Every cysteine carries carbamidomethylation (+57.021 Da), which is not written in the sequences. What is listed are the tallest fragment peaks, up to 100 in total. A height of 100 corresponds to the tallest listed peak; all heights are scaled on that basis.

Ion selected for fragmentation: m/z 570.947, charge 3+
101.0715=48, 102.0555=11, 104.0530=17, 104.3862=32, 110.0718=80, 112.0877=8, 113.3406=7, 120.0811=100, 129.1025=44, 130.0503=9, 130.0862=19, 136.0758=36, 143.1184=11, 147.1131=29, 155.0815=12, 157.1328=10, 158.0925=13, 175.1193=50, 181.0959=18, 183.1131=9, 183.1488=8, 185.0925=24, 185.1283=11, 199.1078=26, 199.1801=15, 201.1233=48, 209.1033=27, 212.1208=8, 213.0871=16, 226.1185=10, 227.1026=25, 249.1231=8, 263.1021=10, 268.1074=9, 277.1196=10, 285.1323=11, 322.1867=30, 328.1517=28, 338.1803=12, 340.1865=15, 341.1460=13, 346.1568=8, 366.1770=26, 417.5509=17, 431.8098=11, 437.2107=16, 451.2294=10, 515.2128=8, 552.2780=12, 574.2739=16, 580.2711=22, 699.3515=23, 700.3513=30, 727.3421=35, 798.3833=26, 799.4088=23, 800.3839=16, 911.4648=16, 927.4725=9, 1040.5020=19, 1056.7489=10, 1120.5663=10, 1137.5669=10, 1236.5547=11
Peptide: DIHAHPELAFEEFR
P(correct): 99%
Modifications: none | Intensity explained: 53% | Cleavages seen: 11 of 13 | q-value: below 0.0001 | Source protein: Amidohydrolase (L490_3992, A0ABR4RAA1) | Protein's organism: Bordetella bronchiseptica | Stretches of unproven order: D1-H3
Fragment annotation: 120.08 F immonium, 110.07 H immonium, 175.12 y1, 201.12 a2, 727.34 y5, 322.19 y2, 209.10 HA internal, 199.11 PE-CO internal, 366.18 b3, 798.38 y6, 227.10 PE internal, 580.27 y4, 1040.50 y8, 574.27 b5, 911.46 y7, 437.21 b4, 340.19 PEL internal, 158.09 y1-NH3, 338.18 a3, 102.06 E immonium, 185.13 LA internal, 451.23 y3, 1137.57 y9, 226.12 y3++, 277.12 FE internal, 157.13 LA-CO internal, 249.12 FE-CO internal, 112.09 R-NH3 immonium

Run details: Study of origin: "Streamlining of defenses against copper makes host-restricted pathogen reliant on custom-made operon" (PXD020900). The origin of the sample is Bordetella bronchiseptica. Sample details: material: cells; medium: Stainer-Scholte medium. Digestion enzyme: trypsin. The measurements were made on Q Exactive.